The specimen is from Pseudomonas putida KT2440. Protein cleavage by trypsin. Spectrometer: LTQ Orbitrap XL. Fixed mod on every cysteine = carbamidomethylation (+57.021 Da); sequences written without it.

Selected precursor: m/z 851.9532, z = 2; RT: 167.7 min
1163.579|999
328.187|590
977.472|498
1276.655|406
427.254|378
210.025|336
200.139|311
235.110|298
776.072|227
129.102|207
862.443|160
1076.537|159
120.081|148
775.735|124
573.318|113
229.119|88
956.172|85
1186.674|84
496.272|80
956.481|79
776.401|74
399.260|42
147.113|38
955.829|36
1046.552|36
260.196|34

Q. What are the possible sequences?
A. LDVVISVDTSTPAVMR - confident, 99%

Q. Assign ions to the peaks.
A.
  229.119 b2
  328.187 b3
  399.260 a4
  427.254 b4
  573.318 y5
  862.443 y8
  977.472 y9
  1076.537 y10
  1163.579 y11
  1276.655 y12